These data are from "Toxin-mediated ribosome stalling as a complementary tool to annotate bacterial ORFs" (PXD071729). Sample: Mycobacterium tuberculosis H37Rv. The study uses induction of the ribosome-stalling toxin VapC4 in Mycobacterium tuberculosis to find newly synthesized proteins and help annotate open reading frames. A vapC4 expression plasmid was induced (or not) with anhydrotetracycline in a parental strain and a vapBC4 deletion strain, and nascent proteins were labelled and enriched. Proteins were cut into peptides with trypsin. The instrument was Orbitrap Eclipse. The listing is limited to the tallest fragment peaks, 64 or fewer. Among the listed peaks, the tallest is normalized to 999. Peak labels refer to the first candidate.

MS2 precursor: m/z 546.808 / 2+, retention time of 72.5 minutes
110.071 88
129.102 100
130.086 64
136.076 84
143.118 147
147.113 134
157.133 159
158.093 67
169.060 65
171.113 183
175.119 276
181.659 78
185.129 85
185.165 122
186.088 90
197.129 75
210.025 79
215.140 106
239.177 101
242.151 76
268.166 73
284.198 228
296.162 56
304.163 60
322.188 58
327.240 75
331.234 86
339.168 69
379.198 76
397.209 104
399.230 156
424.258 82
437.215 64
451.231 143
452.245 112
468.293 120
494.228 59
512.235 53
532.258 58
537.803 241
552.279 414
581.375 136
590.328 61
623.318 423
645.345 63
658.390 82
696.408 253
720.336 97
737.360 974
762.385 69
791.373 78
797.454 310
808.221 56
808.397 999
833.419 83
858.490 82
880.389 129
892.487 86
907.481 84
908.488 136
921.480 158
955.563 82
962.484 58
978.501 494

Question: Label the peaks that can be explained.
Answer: 147.11 is y1, 331.23 is y3, 468.29 is y4, 581.38 is y5, 696.41 is y6, 797.45 is y7, 399.23 is y7^2+, 296.16 is b3, 397.21 is b4, 512.24 is b5, 762.39 is b7, 833.42 is b8, 129.10 is y1-H2O, 130.09 is y1-NH3, 379.20 is b4-H2O, 494.23 is b5-H2O, 268.17 is a3, 537.80 is prec-H2O^2+, 322.19 is int(IHA), 437.22 is int(DIHA), 110.07 is immonium H

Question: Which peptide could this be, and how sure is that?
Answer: (pyro)-QALTDIHALK
Confidence: high, 99%
Lower-ranked matches: none found
Likely interfering peptide: LGLANATFER/2 at m/z 546.30, with 171.11 is b2, 175.12 is y1, 284.20 is b3, 304.16 is y2, 451.23 is y3, 552.28 is y4, 623.32 is y5, 737.36 is y6, 808.40 is y7, 921.48 is y8, 978.50 is y9